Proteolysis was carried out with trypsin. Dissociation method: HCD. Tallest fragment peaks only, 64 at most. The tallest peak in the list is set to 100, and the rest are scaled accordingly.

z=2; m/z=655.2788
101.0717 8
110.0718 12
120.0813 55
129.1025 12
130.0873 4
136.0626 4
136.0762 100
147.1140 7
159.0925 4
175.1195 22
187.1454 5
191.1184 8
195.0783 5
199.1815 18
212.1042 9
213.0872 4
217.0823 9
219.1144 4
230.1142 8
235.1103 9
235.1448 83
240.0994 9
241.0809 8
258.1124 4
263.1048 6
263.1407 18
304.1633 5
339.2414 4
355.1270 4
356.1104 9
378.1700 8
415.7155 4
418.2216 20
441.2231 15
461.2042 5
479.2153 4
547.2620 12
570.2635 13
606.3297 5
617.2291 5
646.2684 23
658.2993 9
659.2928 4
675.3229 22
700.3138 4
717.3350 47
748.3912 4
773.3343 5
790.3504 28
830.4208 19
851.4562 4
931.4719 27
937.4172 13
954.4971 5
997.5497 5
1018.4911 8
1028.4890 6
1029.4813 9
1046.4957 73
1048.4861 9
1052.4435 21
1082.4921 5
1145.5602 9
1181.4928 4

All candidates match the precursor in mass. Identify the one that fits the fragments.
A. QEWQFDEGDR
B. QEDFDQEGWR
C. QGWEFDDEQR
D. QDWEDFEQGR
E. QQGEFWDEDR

The answer is B.

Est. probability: 0.99
Peaks accounted for: 101.0717 -> a1 | 120.0813 -> immonium F | 159.0925 -> immonium W | 175.1195 -> y1 | 230.1142 -> a2 | 240.0994 -> b2-H2O | 241.0809 -> b2-NH3 | 258.1124 -> b2 | 355.1270 -> b3-H2O | 356.1104 -> b3-NH3 | 418.2216 -> y3 | 547.2620 -> y4 | 617.2291 -> b5-H2O | 646.2684 -> prec-H2O^2+ | 658.2993 -> y5-NH3 | 675.3229 -> y5 | 790.3504 -> y6 | 937.4172 -> y7 | 1052.4435 -> y8 | 1181.4928 -> y9
Likely also present: YVDTLFEHER/2 at m/z 654.82, with 263.1407 -> b2 | 304.1633 -> y2 | 378.1700 -> b3 | 441.2231 -> y3 | 479.2153 -> b4 | 570.2635 -> y4 | 717.3350 -> y5 | 830.4208 -> y6 | 931.4719 -> y7 | 1046.4957 -> y8 | 1145.5602 -> y9